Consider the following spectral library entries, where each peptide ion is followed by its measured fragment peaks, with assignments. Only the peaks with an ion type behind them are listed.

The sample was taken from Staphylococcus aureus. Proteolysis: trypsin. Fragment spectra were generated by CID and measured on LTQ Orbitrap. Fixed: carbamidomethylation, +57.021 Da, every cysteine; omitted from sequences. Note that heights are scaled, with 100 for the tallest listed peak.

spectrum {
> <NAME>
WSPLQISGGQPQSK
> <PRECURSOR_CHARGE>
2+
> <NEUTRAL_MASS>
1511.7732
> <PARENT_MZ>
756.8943
m/z|Int.|Ion
459.257|30|y4
611.829|6|y12-NH3^2
612.321|7|b5
620.339|100|y12^2
644.338|6|y6
663.856|4|y13^2
701.358|17|y7
725.399|12|b6
747.889|15|precursor-H2O^2
788.390|39|y8
901.475|23|y9
1029.535|11|y10
1036.522|6|b10-H2O
1037.506|4|b10-NH3
1038.504|6|b10-NH3 13C
1054.531|19|b10
1239.671|9|y12
}
Match probability: 99%

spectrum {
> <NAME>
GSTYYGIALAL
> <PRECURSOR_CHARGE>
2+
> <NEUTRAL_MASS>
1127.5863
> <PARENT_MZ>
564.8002
m/z|Int.|Ion
203.139|14|y2
256.166|8|int ALA
316.222|9|y3
387.261|87|y4
391.162|8|b4-H2O
409.172|13|b4
500.344|5|y5
554.225|10|b5-H2O
555.794|16|precursor-H2O^2
557.366|38|y6
572.234|7|b5
720.431|24|y7
724.329|17|b7-H2O
742.341|100|b7
813.378|18|b8
926.462|20|b9
997.502|11|b10
}
Match probability: 99%

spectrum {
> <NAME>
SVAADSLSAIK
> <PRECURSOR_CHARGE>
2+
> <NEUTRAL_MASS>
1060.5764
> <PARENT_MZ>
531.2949
m/z|Int.|Ion
159.113|38|a2
187.108|40|b2
258.145|25|b3
329.182|16|b4
331.234|11|y3
418.266|24|y4
438.246|13|y9^2
444.209|9|b5
618.380|12|y6
644.326|8|b7
733.409|25|y7
804.445|16|y8
875.483|100|y9
897.463|4|b10-H2O
915.478|10|b10
}
Match probability: 99%